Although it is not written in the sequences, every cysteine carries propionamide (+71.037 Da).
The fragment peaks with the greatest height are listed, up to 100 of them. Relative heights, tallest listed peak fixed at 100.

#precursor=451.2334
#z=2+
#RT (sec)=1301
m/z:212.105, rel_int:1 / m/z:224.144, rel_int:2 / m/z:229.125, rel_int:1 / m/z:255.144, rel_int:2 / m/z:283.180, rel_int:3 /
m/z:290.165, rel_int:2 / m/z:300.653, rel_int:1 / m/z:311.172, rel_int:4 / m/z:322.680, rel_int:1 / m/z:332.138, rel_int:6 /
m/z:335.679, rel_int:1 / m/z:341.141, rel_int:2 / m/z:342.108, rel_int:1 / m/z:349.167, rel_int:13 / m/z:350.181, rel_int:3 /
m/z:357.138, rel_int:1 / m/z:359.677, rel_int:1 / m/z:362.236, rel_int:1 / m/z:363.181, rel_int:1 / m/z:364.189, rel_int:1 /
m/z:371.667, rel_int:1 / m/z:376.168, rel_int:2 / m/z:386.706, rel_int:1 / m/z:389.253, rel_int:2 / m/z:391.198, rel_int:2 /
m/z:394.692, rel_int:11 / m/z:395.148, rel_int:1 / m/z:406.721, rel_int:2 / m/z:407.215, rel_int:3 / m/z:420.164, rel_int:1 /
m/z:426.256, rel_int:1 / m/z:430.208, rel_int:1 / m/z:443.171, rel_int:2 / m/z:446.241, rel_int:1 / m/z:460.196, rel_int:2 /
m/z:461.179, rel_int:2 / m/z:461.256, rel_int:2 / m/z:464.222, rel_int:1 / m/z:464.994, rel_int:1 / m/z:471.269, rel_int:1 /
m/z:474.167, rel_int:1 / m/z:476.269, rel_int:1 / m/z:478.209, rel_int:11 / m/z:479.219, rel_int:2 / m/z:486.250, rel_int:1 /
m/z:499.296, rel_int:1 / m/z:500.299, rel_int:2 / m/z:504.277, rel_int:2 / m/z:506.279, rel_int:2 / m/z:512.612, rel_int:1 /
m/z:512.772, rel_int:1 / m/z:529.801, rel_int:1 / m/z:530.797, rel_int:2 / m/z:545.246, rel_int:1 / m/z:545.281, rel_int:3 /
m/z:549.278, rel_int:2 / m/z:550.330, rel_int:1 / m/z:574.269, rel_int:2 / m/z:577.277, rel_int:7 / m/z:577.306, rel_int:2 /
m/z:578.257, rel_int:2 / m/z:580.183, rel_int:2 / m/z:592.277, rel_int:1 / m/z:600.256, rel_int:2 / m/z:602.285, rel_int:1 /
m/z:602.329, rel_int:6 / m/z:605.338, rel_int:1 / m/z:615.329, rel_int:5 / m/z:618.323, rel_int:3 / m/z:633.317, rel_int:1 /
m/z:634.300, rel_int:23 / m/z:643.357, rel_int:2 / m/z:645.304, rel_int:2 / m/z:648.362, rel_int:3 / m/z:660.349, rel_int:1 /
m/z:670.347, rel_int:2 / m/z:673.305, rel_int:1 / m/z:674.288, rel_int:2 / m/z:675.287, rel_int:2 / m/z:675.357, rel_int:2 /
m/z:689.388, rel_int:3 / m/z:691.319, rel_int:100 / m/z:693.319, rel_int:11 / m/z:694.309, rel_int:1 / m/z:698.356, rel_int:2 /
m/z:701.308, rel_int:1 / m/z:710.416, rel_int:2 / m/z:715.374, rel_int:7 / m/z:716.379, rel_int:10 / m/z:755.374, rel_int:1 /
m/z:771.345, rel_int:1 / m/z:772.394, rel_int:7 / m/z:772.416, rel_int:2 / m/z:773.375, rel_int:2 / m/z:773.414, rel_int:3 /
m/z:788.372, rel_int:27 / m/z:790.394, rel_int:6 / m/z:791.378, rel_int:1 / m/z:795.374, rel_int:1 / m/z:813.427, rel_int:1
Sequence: LPGGVECR
Probability: 0.99
Mods: only the fixed ones | Elemental formula: C37H64N12O12S | Calculated mass: 900.4487 Da | Share of listed intensity explained: 54% | Bond coverage: 6 of 7 | Measured neutral mass: 900.452 Da | Order taken from the database: C7-R8
Labelled peaks: internal PGG 212.11, internal PGGV 311.17, y2-NH3 332.14, y2 349.17, y7^2 394.69, y3-H2O 460.20, y3-NH3 461.18, y3 478.21, y4 577.28, y5 634.30, y6-H2O 673.31, y6-NH3 674.29, y6 691.32, y7-NH3 771.35, y7 788.37

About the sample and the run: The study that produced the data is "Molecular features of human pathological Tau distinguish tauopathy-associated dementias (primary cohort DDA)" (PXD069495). organism=Homo sapiens. Conditions of this sample: material: cerebral cortex; clinical group: Alzheimer disease; extract: sarkosyl-insoluble fraction. The peptides result from digestion with trypsin. Spectra from timsTOF Pro.